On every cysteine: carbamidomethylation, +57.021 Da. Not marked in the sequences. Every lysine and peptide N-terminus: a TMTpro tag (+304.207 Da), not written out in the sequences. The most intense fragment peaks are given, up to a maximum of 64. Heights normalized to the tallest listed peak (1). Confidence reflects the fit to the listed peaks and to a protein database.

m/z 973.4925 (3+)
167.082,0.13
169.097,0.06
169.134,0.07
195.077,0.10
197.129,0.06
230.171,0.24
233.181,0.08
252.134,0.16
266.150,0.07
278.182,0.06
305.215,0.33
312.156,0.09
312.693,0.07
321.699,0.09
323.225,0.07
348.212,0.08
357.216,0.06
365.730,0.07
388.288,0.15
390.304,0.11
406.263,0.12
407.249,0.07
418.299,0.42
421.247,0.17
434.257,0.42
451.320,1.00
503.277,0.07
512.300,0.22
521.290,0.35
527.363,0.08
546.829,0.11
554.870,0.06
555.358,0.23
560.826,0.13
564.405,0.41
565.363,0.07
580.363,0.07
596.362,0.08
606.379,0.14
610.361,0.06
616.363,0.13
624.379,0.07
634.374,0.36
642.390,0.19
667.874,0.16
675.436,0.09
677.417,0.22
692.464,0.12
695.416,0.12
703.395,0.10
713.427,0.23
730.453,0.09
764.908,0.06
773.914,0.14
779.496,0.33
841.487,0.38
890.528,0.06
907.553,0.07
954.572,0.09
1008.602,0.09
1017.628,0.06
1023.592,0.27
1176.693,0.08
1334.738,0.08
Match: LHSAQLS(ph)PVDET(ph)PATQSQLK [confident, 99%]
Elemental formula: C108[13C]14H204N28[15N]4O45P2; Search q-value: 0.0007; Precursor neutral mass: 2917.456 Da
Fragment ions:
y1	451.32
b1	418.30
y2	564.41
b5	841.49
cleaved tag	305.22
y4	779.50
b7-H3PO4	1023.59
b4	713.43
b2	555.36
b7-H3PO4 2+	512.30
b3	642.39
b5 2+	421.25
b10-H3PO4 2+	667.87
b8-H3PO4 2+	560.83
b4-H2O	695.42
y3	692.46
a1	390.30
y3-NH3	675.44
b3 2+	321.70
b6	954.57
y6	1008.60
int(PVD)	312.16
b10-H3PO4	1334.74
y8	1176.69
a2	527.36
b4-H2O 2+	348.21
b3-H2O 2+	312.69
y5	907.55
int(PV-CO)	169.13
b3-H2O	624.38
b2 2+	278.18
int(PA)	169.10
y5-NH3	890.53
b9-H3PO4 2+	610.36
int(PV)	197.13
b4 2+	357.22

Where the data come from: Biological source: Mus musculus. The sample: run type: fraction series; material: leukemia cells from xenograft; health: CRLF2-rearranged Ph-like B-cell acute lymphoblastic leukemia; treatment: ruxolitinib in vivo; extract: TiO2 phosphopeptide enrichment; mixed channels: ruxolitinib 0, 3, 7, 28, 56 days in two xenograft models; fraction: 5. Digested with trypsin. These are HCD spectra acquired on Q Exactive HF.